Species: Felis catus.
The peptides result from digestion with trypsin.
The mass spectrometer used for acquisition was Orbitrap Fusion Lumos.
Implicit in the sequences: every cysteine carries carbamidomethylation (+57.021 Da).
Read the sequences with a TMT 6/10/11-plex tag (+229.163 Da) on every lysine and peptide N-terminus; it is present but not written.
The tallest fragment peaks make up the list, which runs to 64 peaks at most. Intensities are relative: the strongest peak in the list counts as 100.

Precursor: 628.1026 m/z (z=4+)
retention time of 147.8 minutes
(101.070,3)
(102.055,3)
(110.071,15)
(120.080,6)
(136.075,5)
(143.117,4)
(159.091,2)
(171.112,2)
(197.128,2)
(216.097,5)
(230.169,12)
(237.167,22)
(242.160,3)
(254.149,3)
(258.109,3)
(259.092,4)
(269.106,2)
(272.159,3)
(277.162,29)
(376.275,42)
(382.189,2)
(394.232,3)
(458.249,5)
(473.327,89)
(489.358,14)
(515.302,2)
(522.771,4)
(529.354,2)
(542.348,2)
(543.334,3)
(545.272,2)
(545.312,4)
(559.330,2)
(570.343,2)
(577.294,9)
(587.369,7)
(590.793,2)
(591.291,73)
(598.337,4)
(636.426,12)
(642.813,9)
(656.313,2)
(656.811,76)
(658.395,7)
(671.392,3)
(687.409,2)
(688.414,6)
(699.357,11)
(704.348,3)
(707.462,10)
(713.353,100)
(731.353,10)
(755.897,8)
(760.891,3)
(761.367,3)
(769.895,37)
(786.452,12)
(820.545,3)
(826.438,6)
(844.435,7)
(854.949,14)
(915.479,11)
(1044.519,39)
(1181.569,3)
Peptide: EEGWLAEHMLILGITNPK, almost certain
Modified residues: only the fixed ones
Molecular formula: C109[13C]8H187N25[15N]2O31S
Monoisotopic mass: 2508.3816 Da
Share of listed intensity explained: 76%
Bonds covered: 15 of 17
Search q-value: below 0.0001
Source protein: Phosphoenolpyruvate carboxykinase, cytosolic [GTP] (PCK1, A0ABI7WKA3)
Protein's organism: Felis catus
Fragment assignments: 376.28: y1 | 473.33: y2 | 237.17: y2^2 | 587.37: y3 | 688.41: y4 | 545.27: b3 | 731.35: b4 | 844.44: b5 | 915.48: b6 | 1044.52: b7 | 1181.57: b8 | 591.29: b8^2 | 656.81: b9^2 | 713.35: b10^2 | 769.90: b11^2 | 826.44: b12^2 | 854.95: b13^2 | 570.34: y3-NH3 | 671.39: y4-NH3 | 704.35: b10-H2O^2 | 760.89: b11-H2O^2 | 143.12: internal-LG-CO | 171.11: internal-LG | 216.10: internal-TN | 254.15: internal-GIT-H2O | 269.11: internal-HM | 272.16: internal-GIT | 382.19: internal-HML | 102.06: imm(E) | 110.07: imm(H) | 159.09: imm(W) | 230.17: whole tag